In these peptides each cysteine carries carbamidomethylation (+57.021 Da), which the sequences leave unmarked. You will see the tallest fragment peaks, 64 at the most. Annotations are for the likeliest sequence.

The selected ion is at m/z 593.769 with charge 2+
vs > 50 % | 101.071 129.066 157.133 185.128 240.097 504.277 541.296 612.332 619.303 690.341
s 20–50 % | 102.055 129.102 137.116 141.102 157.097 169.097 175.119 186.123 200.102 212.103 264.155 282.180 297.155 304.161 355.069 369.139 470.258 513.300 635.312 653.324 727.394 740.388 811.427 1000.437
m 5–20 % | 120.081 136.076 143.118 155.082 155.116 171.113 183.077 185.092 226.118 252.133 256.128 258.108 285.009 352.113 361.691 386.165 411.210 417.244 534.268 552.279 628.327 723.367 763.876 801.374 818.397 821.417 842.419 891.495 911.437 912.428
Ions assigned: imm. Q at 101.071, imm. E at 102.055, y1 at 175.119, a2 at 212.103, b2 at 240.097, y2 at 304.161, b3-NH3 at 352.113, b3 at 369.139, int QEQ at 386.165, y3 at 417.244, y4 at 504.277, y5 at 619.303, y6 at 690.341, y7-NH3 at 801.374, y7 at 818.397
Match: (-17.03)-QQEQADSLER (very strong, 99%)
Modifications: cyclisation to pyroglutamate on the N-terminus
Elemental formula: C47H75N15O21
Explained intensity: 30%
Cleavages seen: 8 of 9
Protein match: Nuclear mitotic apparatus protein 1 (NUMA1, Q14980)
Position in protein: 1139-1148
Taxon: Homo sapiens
Precursor neutral mass: 1185.523 Da
Residues whose order the peaks leave open: Q1-Q2

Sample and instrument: The specimen is from Homo sapiens. The study seeks nuclear proteins that bind specifically to nucleosomes carrying H2A lysine 119 monoubiquitination. Immobilised unmodified H2A or H2AK119ub1 mononucleosomes were incubated with SILAC light or heavy 293T nuclear extracts, and the pull-downs were combined and analysed in forward and label-swapped reverse experiments, each in duplicate. Experimental condition: strain: HEK293T; material: nuclear extract pull-down; extract: mononucleosome pull-down, in-gel digest; bait: H2AK119ub1 mononucleosome and unmodified H2A mononucleosome mixed. Proteins were proteolysed with trypsin. The fragmentation method was HCD, and the measurements were made on Q Exactive.